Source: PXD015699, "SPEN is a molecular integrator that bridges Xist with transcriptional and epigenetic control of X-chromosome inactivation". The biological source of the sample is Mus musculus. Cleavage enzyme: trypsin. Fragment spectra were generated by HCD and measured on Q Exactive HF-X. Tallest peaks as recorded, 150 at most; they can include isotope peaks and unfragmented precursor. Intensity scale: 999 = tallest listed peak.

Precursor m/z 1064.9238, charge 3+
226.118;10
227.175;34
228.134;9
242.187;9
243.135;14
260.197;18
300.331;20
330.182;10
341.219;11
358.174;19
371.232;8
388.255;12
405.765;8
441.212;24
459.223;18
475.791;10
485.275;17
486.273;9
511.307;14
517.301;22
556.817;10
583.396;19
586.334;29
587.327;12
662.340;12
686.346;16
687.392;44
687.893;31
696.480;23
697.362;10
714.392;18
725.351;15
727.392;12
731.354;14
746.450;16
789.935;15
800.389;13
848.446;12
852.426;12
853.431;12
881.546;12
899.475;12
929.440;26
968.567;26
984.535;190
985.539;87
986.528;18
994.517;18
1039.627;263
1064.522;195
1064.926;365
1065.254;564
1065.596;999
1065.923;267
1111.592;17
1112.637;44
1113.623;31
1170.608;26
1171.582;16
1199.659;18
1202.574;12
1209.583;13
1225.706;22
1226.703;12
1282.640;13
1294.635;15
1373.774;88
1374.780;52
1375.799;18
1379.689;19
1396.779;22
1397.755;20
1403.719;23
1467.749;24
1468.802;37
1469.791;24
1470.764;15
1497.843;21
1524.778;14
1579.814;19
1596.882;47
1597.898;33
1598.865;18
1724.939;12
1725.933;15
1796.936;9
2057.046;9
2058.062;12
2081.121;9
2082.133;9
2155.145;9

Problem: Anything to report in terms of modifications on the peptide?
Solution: No, none.

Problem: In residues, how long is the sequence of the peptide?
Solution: 28 residues.

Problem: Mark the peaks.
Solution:
y2 +LK: 260.197
y3 +Q: 388.255
y4 +E: 517.301
y8: 984.535
y9 +K: 1112.637
y9^2+: 556.817
y10 +L: 1225.706
y12 +NE: 1468.802
b5: 583.396
b6 +I: 696.480
b7^2+ +N: 405.765
b8 +A: 881.546
b10 +SA: 1039.627
b13 +PPY: 1396.779
b14 +T: 1497.843
b15 +V: 1596.882
b16 +Q: 1724.939
b19 +NEL: 2081.121
y2-18: 242.187
y3-17: 371.232
y13-17: 1579.814
y13-18^2+: 789.935
b9-18^2+: 475.791
b10-18^2+: 511.307
precursor^3+: 1064.926
internal II: 227.175
internal IN: 228.134
internal EL: 243.135
internal IIN: 341.219
internal PPY: 358.174
internal PPYT: 459.223
internal NELK: 485.275
internal PPYTVQ: 686.346
internal PEQIEQ: 725.351
y8 iso1: 985.539
precursor^3+ iso1: 1065.254
precursor^3+ iso2: 1065.596
precursor^3+ iso3: 1065.923
y10 iso1: 1226.703
b15 iso1: 1597.898
b16 iso1: 1725.933
b19 iso1: 2082.133

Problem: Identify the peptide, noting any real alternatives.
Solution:
  RISIIINASAPPYTVQNELKPEQIEQLK (prob. 99%)

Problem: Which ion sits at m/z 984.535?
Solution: m/z 984.535 is identified as y8, representing the last 8 residues (PEQIEQLK), charge 1+.

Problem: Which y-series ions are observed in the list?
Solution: y2, y3, y4, y8, y9, y10 and y12.

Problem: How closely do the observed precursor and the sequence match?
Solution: The computed m/z is 1064.9257; the error is therefore -1.8 ppm.

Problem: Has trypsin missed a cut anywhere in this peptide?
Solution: 1 (after R1).